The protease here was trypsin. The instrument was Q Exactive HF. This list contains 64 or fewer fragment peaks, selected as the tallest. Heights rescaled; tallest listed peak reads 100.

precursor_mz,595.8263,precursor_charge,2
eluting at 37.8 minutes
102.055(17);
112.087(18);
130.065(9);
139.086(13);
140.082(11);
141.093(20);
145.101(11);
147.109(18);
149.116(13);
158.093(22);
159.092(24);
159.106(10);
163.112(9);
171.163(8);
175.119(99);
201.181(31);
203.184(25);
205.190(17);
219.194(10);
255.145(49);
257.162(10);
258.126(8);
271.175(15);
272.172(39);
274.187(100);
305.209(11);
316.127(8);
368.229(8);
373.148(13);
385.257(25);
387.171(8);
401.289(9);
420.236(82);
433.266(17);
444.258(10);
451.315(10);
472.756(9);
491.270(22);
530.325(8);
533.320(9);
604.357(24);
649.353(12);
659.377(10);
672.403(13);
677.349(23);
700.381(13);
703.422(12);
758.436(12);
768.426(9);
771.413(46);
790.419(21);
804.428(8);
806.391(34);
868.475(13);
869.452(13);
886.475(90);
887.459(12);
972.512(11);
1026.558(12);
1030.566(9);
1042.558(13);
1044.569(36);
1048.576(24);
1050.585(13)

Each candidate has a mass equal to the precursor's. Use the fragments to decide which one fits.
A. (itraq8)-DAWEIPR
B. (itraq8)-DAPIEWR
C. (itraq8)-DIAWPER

A - (itraq8)-DAWEIPR. b and y ion matches: 9 for A, 5 for B and 5 for C.

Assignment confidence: 98%
Ions assigned: 175.119 [y1] | 272.172 [y2] | 385.257 [y3] | 700.381 [y5] | 771.413 [y6] | 420.236 [b1] | 491.270 [b2] | 677.349 [b3] | 806.391 [b4] | 158.093 [y1-NH3] | 255.145 [y2-NH3] | 368.229 [y3-NH3] | 649.353 [a3] | 102.055 [imm(E)] | 112.087 [imm(R-NH3)] | 159.092 [imm(W)] | 305.209 [cleaved tag]